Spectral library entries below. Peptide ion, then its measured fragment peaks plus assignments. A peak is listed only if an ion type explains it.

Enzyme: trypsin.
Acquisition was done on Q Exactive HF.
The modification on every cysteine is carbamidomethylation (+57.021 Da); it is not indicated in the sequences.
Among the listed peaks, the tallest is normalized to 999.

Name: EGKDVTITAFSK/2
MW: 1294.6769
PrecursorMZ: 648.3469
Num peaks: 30
101.108 25 imm K
102.056 24 a1
120.081 145 imm F
129.102 999 y1-H2O
130.087 42 y1-NH3
147.113 211 y1
159.076 20 a2
216.134 41 y2-H2O
234.144 389 y2
297.156 100 b3-H2O
315.167 35 b3
381.213 171 y3
412.183 289 b4-H2O
430.195 125 b4
501.265 25 a5
511.251 140 b5-H2O
529.262 65 b5
553.298 304 y5
555.314 138 y10++
583.827 120 y11++
612.297 24 b6-H2O
639.340 792 parent-H2O++
666.378 159 y6
725.390 29 b7-H2O
767.431 485 y7
866.496 200 y8
897.474 30 b9-H2O
915.478 68 b9
981.524 376 y9
1132.552 199 b11-NH3
Match confidence: 0.99

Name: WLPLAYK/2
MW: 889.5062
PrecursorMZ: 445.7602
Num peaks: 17
70.066 266 imm P
84.081 128 imm K-NH3
86.097 717 imm L/I
129.102 309 y1-H2O
130.086 119 y1-NH3
136.076 161 imm Y
147.113 342 y1
159.092 304 imm W
272.175 999 a2
282.181 379 int. PLA
296.178 226 y5++
300.170 97 b2
310.176 231 y2
381.213 262 y3
494.298 158 y4
591.350 932 y5
704.430 63 y6
Match confidence: 0.99

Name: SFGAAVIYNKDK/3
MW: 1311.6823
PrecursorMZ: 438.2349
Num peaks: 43
101.071 70 int. GA-CO
120.081 286 imm F
129.066 161 int. GA
129.102 109 y1-H2O
130.087 36 y1-NH3
136.076 97 imm Y
143.118 109 int. AV-CO
147.113 80 y1
171.113 49 int. AV
177.103 11 int. FG-CO
185.165 48 int. VI-CO
200.103 324 int. GAA
205.097 36 int. FG
207.113 999 a2
213.160 10 int. VI
235.107 82 b2
242.149 12 int. AAV
243.146 39 int. NK
249.160 25 int. IY-CO
262.139 50 y2
276.134 26 int. FGA
277.156 11 int. IY
278.114 20 int. YN
292.129 28 b3
299.171 107 int. GAAV
358.173 19 int. NKD
372.223 20 y3-H2O
390.234 49 y3
390.718 34 y6++
406.211 22 a5
416.192 10 b5-H2O
434.202 12 b5
440.251 31 y7++
475.770 42 y8++
487.253 26 y4-NH3
504.279 91 y4
521.237 42 int. YNKD
539.798 61 y10++
649.333 12 y5-H2O
667.340 258 y5
780.425 313 y6
879.495 76 y7
950.528 50 y8
Match confidence: 0.99

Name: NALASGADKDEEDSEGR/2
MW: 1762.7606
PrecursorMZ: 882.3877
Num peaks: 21
158.093 273 a2
186.087 706 b2
232.140 198 y2
271.175 136 a3
299.171 999 b3
370.205 190 b4
448.212 502 y4
697.787 601 y13++
733.310 560 y14++
789.846 522 y15++
821.329 182 y7
825.359 136 y16++
873.373 356 parent-H2O++
873.884 746 parent-NH3++
936.351 334 y8
1064.444 335 y9
1179.458 198 y10
1307.517 411 y12
1316.548 140 b13
1394.571 864 y13
1465.608 757 y14
Match confidence: 0.99